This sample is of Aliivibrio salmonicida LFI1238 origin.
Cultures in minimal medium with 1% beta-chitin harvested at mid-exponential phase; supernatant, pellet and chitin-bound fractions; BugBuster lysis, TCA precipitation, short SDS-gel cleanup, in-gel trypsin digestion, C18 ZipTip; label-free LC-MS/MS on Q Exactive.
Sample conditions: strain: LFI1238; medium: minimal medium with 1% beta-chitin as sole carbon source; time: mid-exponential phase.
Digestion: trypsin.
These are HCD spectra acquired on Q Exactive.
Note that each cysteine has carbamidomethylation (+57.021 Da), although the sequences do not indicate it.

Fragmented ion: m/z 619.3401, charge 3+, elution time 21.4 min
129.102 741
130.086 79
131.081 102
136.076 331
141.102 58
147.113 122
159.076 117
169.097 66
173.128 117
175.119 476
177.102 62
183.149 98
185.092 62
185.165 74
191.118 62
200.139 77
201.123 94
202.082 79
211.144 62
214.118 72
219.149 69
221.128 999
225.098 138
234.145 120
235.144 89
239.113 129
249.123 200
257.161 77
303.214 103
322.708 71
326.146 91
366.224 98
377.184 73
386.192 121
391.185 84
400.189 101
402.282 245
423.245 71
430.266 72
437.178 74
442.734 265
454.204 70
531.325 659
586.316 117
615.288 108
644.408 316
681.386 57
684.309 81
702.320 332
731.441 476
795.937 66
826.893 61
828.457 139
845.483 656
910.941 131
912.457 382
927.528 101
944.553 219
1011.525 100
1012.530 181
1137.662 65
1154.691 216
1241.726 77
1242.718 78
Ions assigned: 175.119 -> y1; 303.214 -> y2; 402.282 -> y3; 531.325 -> y4; 644.408 -> y5; 322.708 -> y5++; 731.441 -> y6; 366.224 -> y6++; 845.483 -> y7; 423.245 -> y7++; 944.553 -> y8; 1154.691 -> y10; 1241.726 -> y11; 249.123 -> b2; 377.184 -> b3; 615.288 -> b5; 702.320 -> b6; 400.189 -> b7++; 912.457 -> b8; 1011.525 -> b9; 257.161 -> y4-H2O++; 828.457 -> y7-NH3; 927.528 -> y8-NH3; 1137.662 -> y10-NH3; 681.386 -> y12-NH3++; 795.937 -> y14-NH3++; 684.309 -> b6-H2O; 391.185 -> b7-H2O++; 221.128 -> a2; 173.128 -> internal SI-CO; 183.149 -> internal PI-CO; 185.092 -> internal SP; 201.123 -> internal SI; 202.082 -> internal NS; 211.144 -> internal PI; 214.118 -> internal VN; 225.098 -> internal HS; 239.113 -> internal TH; 326.146 -> internal THS; 454.204 -> internal QTHS
Peptide: TFQTHSPIVNSIEVKR
Estimated probability: 99%
Mass error: +1.8 ppm
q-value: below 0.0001
Protein match: Large ribosomal subunit protein bL19 (rplS, B6EGC2)
Protein positions: 73-88
Protein's organism: Aliivibrio salmonicida
Precursor neutral mass: 1854.998 Da
Residues the ladder does not order: T1-F2, T4-H5